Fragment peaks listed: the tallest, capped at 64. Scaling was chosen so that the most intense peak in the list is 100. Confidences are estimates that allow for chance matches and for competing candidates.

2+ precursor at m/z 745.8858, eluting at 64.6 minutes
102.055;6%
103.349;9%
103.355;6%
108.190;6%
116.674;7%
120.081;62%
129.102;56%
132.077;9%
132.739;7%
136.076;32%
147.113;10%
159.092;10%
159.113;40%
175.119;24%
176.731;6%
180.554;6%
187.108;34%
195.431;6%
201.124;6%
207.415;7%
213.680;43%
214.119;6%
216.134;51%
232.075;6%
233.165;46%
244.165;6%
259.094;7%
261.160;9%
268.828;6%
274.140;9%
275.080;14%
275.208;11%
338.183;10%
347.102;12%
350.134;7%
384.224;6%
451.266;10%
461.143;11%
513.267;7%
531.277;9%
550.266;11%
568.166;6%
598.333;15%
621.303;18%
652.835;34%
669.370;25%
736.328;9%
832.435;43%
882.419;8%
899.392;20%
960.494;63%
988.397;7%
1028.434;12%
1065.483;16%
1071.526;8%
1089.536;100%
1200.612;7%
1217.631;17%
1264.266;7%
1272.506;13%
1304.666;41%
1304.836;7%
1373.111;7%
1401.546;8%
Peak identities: 102.06 immonium E | 120.08 immonium F | 136.08 immonium Y | 159.11 a2 | 175.12 y1 | 187.11 b2 | 216.13 internal SK | 233.17 internal FL-CO | 261.16 internal FL | 274.14 b3 | 338.18 y2 | 384.22 b4-H2O | 451.27 y3 | 513.27 b5-H2O | 531.28 b5 | 598.33 y4 | 652.84 y10²⁺ | 669.37 y5 | 832.44 y6 | 960.49 y7 | 1071.53 y8-H2O | 1089.54 y8 | 1200.61 y9-NH3 | 1217.63 y9 | 1304.67 y10
Top candidate: SVSKEQYAFLYR (high)
Modifications: none
Precursor error: +0.3 ppm
Precursor neutral mass: 1489.757 Da
Residues the ladder does not order: S1-V2

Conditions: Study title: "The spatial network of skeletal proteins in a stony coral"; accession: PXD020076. The sample was prepared from Stylophora pistillata. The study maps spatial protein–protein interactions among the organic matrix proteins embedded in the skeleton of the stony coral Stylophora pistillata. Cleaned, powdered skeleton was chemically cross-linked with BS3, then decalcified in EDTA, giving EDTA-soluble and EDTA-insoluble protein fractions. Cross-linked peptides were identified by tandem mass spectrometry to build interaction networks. Conditions of this sample: material: skeleton (cleaned skeletal powder); treatment: BS3 cross-linking; extract: EDTA-soluble skeletal organic matrix. Digestion was done with trypsin. The instrument was Q Exactive HF.